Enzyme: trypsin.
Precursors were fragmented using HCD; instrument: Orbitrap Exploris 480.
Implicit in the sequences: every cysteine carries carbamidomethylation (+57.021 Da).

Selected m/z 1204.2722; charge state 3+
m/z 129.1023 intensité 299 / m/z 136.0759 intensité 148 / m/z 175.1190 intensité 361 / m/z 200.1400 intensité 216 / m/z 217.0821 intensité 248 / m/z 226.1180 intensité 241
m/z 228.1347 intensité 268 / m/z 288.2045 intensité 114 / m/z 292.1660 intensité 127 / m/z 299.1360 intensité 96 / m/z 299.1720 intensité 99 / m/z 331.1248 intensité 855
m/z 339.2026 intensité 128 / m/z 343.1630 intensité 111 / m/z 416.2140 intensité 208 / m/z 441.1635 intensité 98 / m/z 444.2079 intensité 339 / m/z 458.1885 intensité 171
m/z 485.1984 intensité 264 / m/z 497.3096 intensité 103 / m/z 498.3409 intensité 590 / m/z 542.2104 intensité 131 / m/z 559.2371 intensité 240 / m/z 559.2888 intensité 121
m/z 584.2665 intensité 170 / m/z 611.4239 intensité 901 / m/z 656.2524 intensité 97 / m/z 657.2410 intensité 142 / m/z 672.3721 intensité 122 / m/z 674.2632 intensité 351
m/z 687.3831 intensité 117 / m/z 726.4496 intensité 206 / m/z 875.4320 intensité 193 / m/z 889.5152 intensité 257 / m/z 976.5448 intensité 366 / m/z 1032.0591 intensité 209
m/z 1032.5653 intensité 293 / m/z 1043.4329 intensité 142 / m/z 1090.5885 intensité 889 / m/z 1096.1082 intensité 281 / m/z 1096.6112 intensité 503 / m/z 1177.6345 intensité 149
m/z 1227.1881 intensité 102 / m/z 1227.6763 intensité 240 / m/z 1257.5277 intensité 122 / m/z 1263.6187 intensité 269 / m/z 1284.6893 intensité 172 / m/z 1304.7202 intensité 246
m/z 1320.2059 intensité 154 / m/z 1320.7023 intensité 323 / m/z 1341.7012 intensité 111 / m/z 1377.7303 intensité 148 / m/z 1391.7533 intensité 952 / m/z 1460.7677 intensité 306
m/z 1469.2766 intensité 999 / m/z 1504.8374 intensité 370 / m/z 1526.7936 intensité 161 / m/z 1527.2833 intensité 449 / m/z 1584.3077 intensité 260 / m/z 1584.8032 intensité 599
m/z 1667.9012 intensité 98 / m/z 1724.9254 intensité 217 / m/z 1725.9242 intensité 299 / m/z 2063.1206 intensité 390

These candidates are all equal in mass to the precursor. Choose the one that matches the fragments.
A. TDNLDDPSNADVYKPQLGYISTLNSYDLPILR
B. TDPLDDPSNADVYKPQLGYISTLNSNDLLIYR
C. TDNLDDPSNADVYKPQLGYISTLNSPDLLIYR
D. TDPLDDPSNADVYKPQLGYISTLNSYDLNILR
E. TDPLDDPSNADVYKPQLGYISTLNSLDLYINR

Pick A, TDNLDDPSNADVYKPQLGYISTLNSYDLPILR.

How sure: 99%
Annotated peaks: 136.0759 [imm(Y)], 175.1190 [y1], 200.1400 [int. NL-CO], 217.0821 [b2], 226.1180 [int. PQ], 228.1347 [int. NL], 288.2045 [y2], 292.1660 [int. YK], 299.1360 [int. PSN], 299.1720 [int. QLG], 331.1248 [b3], 339.2026 [int. PQL], 343.1630 [int. DNL], 416.2140 [a4], 444.2079 [b4], 458.1885 [int. DNLD], 485.1984 [int. PSNAD], 498.3409 [y4], 542.2104 [b5-NH3], 559.2371 [b5], 559.2888 [int. PQLGY], 584.2665 [int. PSNADV], 611.4239 [y5], 656.2524 [b6-H2O], 657.2410 [b6-NH3], 672.3721 [int. PQLGYI], 674.2632 [b6], 687.3831 [y12-H2O²⁺], 726.4496 [y6], 889.5152 [y7], 976.5448 [y8], 1032.0591 [y18²⁺], 1032.5653 [y18²⁺+i], 1043.4329 [b10], 1090.5885 [y9], 1096.1082 [y19²⁺], 1096.6112 [y19²⁺+i], 1177.6345 [y20²⁺], 1227.1881 [y21²⁺], 1257.5277 [b12], 1284.6893 [y22²⁺], 1304.7202 [y11], 1320.2059 [y23²⁺], 1320.7023 [y23²⁺+i], 1391.7533 [y12], 1460.7677 [y26-NH3²⁺], 1469.2766 [y26²⁺], 1504.8374 [y13], 1526.7936 [y27²⁺], 1527.2833 [y27²⁺+i], 1584.3077 [y28²⁺], 1584.8032 [y28²⁺+i], 1667.9012 [y14], 1724.9254 [y15], 1725.9242 [y15+i], 2063.1206 [y18]